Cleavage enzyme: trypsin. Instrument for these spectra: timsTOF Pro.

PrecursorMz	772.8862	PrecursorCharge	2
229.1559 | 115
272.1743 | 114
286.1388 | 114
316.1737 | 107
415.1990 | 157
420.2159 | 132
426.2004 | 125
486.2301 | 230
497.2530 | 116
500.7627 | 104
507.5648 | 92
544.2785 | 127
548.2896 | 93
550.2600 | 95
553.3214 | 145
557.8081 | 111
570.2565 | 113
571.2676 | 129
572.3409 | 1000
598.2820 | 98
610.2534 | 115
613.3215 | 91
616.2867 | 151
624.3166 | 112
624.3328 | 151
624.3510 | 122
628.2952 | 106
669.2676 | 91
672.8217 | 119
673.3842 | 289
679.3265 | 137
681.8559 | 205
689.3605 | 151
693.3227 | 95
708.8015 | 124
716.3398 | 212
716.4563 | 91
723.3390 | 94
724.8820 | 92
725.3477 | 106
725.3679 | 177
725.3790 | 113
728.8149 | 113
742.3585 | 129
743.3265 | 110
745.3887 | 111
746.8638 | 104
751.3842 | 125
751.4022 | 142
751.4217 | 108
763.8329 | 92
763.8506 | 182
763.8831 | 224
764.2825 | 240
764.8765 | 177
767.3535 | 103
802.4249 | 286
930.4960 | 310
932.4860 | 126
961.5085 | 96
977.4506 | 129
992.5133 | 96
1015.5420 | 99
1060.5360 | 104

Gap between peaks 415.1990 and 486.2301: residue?
For a gap of 71.0311, the match is alanine (A), with residue mass 71.0371.

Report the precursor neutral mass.
Take the m/z, subtract 1.00728, multiply what remains by 2, and you get 1543.758 Da.

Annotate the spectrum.
572.3409 y5; 673.3842 y6 +T; 802.4249 y7 +E; 930.4960 y8 +Q; 716.3398 y12(2+); 415.1990 b3 +IWD; 486.2301 b4 +A; 743.3265 b6 +EQ; 272.1743 a2; 763.8831 precursor-H2O(2+)

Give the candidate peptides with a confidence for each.
#1 IWDAEQETPQSLK	0.99

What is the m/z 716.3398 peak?
m/z 716.3398 is labelled y12(2+), which refers to the last 12 residues (WDAEQETPQSLK), charge 2+.

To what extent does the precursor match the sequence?
Theory gives m/z 772.8832; the error is then +3.9 ppm.

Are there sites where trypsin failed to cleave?
No missed sites.